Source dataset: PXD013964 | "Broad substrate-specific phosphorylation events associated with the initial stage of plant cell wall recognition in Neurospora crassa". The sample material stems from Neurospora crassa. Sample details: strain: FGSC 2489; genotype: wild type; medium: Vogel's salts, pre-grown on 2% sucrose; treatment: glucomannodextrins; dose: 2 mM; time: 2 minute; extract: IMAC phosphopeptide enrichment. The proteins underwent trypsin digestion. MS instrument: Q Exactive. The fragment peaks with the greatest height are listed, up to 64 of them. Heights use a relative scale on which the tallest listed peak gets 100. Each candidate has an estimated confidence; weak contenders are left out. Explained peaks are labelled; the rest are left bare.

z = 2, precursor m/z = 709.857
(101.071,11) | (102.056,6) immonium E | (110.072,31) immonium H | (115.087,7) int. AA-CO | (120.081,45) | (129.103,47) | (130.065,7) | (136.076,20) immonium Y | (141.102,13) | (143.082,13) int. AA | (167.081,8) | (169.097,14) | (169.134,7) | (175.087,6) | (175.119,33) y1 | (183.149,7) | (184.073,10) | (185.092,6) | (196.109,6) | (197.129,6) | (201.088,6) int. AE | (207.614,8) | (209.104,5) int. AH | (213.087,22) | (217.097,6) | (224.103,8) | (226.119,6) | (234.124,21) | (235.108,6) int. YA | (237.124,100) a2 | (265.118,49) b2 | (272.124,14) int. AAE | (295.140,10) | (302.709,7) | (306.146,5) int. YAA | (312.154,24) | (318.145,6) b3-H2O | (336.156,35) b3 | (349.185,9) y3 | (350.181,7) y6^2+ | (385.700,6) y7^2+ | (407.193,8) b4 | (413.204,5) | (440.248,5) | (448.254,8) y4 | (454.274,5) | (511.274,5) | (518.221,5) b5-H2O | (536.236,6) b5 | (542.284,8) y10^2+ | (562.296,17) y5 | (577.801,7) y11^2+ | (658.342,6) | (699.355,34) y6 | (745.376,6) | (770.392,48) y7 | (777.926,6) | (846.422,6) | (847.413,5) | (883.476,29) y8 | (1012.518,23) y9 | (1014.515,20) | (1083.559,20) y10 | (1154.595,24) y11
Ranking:
1) TYAAEIAHNVSSR 99%
Matched intensity: 61% | Bonds covered: 10 of 12 | Residues the ladder does not order: T1-Y2